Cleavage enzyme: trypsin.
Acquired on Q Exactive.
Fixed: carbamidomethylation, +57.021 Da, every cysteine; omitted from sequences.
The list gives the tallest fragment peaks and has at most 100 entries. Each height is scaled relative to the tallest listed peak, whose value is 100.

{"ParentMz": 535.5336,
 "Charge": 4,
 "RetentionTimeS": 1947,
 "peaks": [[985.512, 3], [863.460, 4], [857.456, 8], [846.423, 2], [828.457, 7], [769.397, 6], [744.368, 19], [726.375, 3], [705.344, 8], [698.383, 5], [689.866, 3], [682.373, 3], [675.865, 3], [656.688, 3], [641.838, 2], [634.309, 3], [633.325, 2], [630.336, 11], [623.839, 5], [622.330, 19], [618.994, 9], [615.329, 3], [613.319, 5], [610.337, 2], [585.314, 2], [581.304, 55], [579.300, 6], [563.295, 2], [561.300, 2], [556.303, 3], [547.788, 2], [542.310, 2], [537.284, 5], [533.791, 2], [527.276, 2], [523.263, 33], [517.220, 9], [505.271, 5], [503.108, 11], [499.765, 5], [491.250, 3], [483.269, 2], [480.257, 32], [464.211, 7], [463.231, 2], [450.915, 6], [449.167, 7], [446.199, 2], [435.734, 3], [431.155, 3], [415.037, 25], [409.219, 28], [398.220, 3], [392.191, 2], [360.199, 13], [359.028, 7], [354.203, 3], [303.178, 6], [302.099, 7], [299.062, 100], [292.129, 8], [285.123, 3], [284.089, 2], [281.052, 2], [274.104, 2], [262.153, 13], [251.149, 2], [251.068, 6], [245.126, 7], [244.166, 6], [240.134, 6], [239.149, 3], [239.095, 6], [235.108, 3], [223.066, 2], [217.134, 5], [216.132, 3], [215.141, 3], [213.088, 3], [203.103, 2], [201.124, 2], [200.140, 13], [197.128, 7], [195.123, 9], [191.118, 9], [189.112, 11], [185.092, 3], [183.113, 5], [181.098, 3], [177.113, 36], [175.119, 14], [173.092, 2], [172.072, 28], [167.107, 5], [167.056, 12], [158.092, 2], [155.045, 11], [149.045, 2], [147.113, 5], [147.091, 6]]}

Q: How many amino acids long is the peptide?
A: 18 residues long.

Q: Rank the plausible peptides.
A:
* GNIGDRIHKYQLYTAFSR - 0.99

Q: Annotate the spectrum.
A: 155.045 [b2-NH3+], 158.092 [y1-NH3+], 172.072 [b2+], 175.119 [y1+], 245.126 [y2-NH3+], 262.153 [y2+], 392.191 [y3-NH3+], 409.219 [y3+], 463.231 [y4-NH3+], 480.257 [y4+], 542.310 [int(IHKY)], 563.295 [y5-H2O+], 581.304 [y5+], 618.994 [y15+++], 633.325 [b11-NH3++], 641.838 [b11++], 656.688 [y16+++], 689.866 [b12-NH3++], 698.383 [b12++], 744.368 [y6+], 846.423 [b8-NH3+], 857.456 [y7+], 863.460 [b8+], 985.512 [y8+]